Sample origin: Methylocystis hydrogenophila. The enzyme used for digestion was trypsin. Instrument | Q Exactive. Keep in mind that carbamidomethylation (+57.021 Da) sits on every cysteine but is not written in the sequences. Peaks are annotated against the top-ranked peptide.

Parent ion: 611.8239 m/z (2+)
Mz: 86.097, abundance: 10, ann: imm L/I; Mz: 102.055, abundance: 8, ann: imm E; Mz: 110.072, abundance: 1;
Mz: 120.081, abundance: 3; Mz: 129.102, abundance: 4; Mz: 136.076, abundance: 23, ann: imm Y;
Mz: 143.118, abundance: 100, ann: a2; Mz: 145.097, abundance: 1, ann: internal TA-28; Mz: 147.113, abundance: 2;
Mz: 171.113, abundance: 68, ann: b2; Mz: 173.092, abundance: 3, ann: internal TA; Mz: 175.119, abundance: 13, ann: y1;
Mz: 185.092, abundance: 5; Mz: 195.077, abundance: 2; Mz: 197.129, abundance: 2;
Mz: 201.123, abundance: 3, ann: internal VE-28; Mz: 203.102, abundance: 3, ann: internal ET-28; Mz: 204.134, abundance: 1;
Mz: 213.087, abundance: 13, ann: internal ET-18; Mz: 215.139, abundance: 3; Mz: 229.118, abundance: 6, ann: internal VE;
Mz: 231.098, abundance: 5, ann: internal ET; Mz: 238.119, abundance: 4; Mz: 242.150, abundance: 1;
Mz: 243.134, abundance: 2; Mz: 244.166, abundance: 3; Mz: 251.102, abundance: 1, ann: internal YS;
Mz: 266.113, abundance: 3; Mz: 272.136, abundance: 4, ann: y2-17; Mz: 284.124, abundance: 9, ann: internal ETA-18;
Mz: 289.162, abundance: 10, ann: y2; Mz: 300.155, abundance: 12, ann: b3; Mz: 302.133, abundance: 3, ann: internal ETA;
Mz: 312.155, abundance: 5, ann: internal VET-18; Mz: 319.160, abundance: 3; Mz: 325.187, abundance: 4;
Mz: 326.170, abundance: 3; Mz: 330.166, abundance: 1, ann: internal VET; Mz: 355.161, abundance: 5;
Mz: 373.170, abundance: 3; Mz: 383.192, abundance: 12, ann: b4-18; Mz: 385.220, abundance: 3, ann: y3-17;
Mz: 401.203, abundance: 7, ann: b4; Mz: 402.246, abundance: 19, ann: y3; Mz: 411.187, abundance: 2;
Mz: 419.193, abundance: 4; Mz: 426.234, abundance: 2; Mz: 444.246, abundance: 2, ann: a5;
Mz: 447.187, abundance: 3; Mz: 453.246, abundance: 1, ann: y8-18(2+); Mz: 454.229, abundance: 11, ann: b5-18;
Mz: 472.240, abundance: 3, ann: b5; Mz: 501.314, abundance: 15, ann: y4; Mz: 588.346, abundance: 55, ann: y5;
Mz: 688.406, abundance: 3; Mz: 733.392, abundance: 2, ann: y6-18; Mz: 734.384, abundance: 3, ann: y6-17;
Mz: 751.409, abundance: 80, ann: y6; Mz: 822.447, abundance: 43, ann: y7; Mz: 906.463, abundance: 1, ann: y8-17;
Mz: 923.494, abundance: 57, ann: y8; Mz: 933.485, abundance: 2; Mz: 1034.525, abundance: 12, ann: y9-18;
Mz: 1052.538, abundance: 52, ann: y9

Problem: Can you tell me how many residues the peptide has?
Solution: 11 amino acid residues.

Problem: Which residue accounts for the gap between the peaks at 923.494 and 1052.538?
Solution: That is a gap of 129.044, so it matches glutamate (E) (residue mass 129.043).

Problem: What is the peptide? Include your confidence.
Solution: AVETAYSVINR
ID confidence: 99%

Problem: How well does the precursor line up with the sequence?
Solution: Theoretical m/z = 611.8250, thus error = -1.7 ppm.

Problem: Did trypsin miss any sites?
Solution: Missed cleavages: none.

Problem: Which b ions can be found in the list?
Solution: b2, b3, b4 and b5.

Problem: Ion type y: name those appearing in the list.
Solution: y1, y2, y3, y4, y5, y6, y7, y8 and y9.